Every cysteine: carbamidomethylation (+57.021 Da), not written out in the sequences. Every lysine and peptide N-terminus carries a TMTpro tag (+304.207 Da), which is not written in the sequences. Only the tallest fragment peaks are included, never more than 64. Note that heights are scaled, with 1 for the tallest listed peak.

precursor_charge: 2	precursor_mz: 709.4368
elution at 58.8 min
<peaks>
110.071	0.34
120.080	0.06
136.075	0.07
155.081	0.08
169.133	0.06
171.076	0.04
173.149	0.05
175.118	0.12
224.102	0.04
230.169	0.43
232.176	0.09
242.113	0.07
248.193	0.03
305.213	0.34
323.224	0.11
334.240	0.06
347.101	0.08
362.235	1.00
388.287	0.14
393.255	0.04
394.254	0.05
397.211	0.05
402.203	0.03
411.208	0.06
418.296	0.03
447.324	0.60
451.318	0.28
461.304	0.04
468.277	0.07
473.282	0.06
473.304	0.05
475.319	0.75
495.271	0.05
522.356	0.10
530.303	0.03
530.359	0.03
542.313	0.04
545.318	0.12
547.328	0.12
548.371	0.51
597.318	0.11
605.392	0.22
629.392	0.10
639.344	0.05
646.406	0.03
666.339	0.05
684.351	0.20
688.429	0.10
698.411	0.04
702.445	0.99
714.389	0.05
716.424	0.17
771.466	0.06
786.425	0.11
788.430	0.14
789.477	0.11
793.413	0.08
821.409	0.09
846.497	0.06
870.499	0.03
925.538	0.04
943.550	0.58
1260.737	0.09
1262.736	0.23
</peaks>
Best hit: GIPGSPGPK (near certain, 99%)
Calculated monoisotopic mass: 1416.8586 Da
Error: +0.3 ppm
Intensity explained: 62%
Bond coverage: 8 of 8
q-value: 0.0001
Taxon: Mus musculus
Neutral mass: 1416.859 Da
Residues the ladder does not order: none
Assigned peaks: 362.235: b1, 702.445: y4, 475.319: b2, 447.324: a2, 943.550: y7, 548.371: y2, 305.213: whole tag, 451.318: y1, 605.392: y3, 716.424: b5, 789.477: y5, 629.392: b4, 688.429: a5, 155.081: int. PG, 242.113: int. PGS, 334.240: a1, 846.497: y6, 771.466: y5-H2O, 698.411: b5-H2O, 224.102: int. PGS-H2O, 925.538: y7-H2O, 870.499: b7, 530.359: y2-H2O

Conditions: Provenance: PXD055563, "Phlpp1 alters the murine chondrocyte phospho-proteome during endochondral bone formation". Taxonomy: Mus musculus. Experimental condition: material: chondrocytes; extract: total protein (unenriched); fraction: 12. Protease for the digest: trypsin. The experiment used Orbitrap Fusion Lumos as its mass spectrometer.